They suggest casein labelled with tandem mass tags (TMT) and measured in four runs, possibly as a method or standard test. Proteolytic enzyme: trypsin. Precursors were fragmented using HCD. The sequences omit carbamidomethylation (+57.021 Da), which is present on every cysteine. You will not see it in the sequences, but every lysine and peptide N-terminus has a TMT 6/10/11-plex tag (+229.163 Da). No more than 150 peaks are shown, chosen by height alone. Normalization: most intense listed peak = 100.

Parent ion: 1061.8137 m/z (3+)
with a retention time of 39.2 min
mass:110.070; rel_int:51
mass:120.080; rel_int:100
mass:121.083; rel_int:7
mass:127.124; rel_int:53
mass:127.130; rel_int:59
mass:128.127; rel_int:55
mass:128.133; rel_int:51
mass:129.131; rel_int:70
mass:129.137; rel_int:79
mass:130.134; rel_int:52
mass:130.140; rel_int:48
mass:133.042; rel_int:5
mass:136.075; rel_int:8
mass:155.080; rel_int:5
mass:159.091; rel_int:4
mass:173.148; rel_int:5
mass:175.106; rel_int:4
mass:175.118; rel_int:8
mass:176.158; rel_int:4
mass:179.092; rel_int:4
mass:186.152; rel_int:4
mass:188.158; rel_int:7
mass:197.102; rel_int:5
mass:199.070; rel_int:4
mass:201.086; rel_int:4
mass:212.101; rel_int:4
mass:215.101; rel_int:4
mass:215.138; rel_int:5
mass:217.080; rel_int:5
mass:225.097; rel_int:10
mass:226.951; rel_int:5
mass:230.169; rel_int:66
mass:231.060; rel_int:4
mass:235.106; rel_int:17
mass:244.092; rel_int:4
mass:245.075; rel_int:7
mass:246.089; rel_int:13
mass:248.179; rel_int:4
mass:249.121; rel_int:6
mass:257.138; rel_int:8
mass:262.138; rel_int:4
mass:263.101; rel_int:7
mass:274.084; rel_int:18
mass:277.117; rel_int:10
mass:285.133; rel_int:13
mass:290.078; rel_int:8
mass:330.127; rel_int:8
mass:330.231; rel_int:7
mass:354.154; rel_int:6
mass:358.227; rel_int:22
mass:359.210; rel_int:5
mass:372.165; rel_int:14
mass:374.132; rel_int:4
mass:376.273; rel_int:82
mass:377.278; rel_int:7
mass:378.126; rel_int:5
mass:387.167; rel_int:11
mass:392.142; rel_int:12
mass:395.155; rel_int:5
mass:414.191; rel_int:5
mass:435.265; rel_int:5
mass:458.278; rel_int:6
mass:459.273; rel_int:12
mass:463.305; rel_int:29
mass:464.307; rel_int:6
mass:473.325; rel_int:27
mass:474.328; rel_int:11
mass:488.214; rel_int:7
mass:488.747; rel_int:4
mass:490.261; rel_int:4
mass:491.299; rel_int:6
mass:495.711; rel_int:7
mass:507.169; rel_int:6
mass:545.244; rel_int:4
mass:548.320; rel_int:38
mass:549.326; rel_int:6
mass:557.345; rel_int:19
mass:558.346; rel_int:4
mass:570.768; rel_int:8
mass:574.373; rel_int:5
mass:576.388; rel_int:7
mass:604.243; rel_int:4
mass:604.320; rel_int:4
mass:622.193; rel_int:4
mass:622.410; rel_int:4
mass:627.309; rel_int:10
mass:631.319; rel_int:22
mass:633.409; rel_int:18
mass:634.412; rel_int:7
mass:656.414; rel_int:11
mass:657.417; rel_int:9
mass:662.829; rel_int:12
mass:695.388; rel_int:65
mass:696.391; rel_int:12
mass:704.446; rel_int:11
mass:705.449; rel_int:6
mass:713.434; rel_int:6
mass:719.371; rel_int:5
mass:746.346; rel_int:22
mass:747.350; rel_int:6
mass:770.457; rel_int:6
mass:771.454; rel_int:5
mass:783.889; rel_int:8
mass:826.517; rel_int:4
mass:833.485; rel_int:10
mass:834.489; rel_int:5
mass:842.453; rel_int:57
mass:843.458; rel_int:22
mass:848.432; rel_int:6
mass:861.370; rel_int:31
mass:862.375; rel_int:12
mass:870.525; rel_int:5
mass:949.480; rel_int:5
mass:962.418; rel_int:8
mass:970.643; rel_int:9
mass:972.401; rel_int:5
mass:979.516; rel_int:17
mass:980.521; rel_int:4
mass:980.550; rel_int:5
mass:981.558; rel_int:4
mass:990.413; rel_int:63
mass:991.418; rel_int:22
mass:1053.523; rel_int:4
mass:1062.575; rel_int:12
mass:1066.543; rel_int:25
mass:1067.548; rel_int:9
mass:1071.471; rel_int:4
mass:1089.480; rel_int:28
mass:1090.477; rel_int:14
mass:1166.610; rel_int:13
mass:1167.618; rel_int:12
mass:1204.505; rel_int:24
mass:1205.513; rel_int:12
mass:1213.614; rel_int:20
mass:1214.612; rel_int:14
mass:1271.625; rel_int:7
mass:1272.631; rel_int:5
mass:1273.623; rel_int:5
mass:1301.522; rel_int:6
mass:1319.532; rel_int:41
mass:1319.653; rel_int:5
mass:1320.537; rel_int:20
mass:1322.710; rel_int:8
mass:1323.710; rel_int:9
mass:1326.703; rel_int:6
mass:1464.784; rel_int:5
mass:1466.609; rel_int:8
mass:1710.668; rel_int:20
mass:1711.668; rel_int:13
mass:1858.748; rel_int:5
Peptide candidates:
1. QTGDDDEVDDFEDFIFSHFFGDK | almost certain, 99%
Mods: only the fixed ones
Formula: C138[13C]8H201N29[15N]2O49
Calculated monoisotopic mass: 3182.4399 Da
Intensity explained: 74%
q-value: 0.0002
Measured neutral mass: 3182.419 Da
Order not fixed by the main ion series: G3-D4, E12-D13
Peak annotations:
110.070 → imm H
120.080 → imm F
121.083 → imm F 13C
127.124 → reporter
127.130 → reporter
128.127 → reporter
128.133 → reporter
129.131 → reporter
129.137 → reporter
130.134 → reporter
130.140 → reporter
197.102 → internal SH-CO
215.101 → internal VD
217.080 → internal DE-CO
225.097 → internal SH
230.169 → intact tag
231.060 → internal DD
235.106 → internal FS
245.075 → internal DE
249.121 → internal FE-CO
257.138 → internal HF-CO
263.101 → internal DF
277.117 → internal FE
285.133 → internal HF
330.127 → internal VDD
330.231 → a1
354.154 → internal FSH-H2O
358.227 → b1
372.165 → internal FSH
374.132 → internal DFE-H2O
376.273 → y1
377.278 → y1 13C
378.126 → internal DDF
392.142 → internal DFE
459.273 → b2
490.261 → y6++
491.299 → y2
507.169 → internal DDFE
548.320 → y3
549.326 → y3 13C
631.319 → b4
695.388 → y4
696.391 → y4 13C
746.346 → b5
747.350 → b5 13C
842.453 → y5
843.458 → y5 13C
861.370 → b6
862.375 → b6 13C
962.418 → a7
972.401 → b7-H2O
979.516 → y6
980.521 → y6 13C
990.413 → b7
991.418 → b7 13C
1066.543 → y7
1067.548 → y7 13C
1071.471 → b8-H2O
1089.480 → b8
1090.477 → b8 13C
1204.505 → b9
1205.513 → b9 13C
1213.614 → y8
1214.612 → y8 13C
1301.522 → b10-H2O
1319.532 → b10
1320.537 → b10 13C
1326.703 → y9
1466.609 → b11
1710.668 → b13
1711.668 → b13 13C